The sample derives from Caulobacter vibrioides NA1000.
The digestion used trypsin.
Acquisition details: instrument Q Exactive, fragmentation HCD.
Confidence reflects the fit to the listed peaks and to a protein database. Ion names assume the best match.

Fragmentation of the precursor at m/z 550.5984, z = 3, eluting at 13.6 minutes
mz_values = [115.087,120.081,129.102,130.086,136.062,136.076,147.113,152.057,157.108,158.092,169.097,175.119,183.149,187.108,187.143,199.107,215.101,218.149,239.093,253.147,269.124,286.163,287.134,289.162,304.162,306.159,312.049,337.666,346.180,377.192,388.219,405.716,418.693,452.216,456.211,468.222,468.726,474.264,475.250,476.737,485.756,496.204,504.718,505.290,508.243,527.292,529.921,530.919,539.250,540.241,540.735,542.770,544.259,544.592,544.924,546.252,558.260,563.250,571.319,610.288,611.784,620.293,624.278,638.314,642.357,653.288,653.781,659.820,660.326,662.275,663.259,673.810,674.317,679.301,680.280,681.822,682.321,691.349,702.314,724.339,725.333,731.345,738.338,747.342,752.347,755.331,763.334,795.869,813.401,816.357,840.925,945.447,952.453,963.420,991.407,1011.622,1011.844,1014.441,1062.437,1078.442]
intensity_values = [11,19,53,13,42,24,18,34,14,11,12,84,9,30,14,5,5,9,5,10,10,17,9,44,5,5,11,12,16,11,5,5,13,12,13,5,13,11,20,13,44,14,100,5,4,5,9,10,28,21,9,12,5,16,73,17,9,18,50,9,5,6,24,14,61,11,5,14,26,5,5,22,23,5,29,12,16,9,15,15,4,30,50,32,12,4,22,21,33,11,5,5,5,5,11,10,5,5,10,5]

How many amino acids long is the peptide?
15 residues long.

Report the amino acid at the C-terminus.
Arginine, written R.

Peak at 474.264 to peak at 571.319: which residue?
The interval measures 97.055 and matches proline (P), residue mass 97.053.

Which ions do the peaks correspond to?
175.119	y1+
304.162	y2+
474.264	y4+
571.319	y5+
286.163	y5++
642.357	y6+
485.756	y9++
681.822	y13++
747.342	y14++
680.280	b6+
418.693	b7++
504.718	b9++
540.241	b10++
624.278	b12++
673.810	b13++
738.338	b14++
157.108	y1-H2O+
158.092	y1-NH3+
287.134	y2-NH3+
662.275	b6-H2O+
663.259	b6-NH3+
991.407	b9-NH3+
496.204	b9-NH3++
1062.437	b10-NH3+
544.592	precursor-H2O+++
544.924	precursor-NH3+++
169.097	int. AP
136.076	Imm-Y
674.317	b13++ M+1
682.321	y13++ M+1

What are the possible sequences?
RMGYGDRGDAPAVER
Assignment confidence: near certain

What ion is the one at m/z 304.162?
Ion y2+ is the peak at m/z 304.162: the last 2 residues (ER), charge 1+.